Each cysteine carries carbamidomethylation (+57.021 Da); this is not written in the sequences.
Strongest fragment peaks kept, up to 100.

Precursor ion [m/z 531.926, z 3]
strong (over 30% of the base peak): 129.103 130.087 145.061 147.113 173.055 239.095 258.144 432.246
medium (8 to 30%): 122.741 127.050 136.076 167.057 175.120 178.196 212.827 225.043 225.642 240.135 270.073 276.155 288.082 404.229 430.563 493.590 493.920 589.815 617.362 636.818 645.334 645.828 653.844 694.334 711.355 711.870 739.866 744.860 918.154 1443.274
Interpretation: DGDQNRYQGKGVEK
Assignment confidence: 0.99
Calculated mass: 1592.7543 Da
Explained intensity: 64%
Protein's organism: Streptomyces peucetius
Measured neutral mass: 1592.756 Da
Assigned peaks: 129.103 (y1-H2O); 173.055 (b2); 130.087 (y1-NH3); 145.061 (a2); 432.246 (y4); 258.144 (y2-H2O); 147.113 (y1); 617.362 (y6); 136.076 (imm(Y)); 711.355 (y12²⁺); 589.815 (y10²⁺); 645.334 (y11-NH3²⁺); 288.082 (b3); 276.155 (y2); 653.844 (y11²⁺); 270.073 (b3-H2O); 739.866 (y13²⁺)

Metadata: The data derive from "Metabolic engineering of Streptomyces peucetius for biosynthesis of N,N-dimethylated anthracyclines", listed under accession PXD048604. The sample analysed here came from Streptomyces peucetius subsp. caesius. Protein digestion was performed with trypsin. MS instrument: Q Exactive HF | fragmentation: HCD.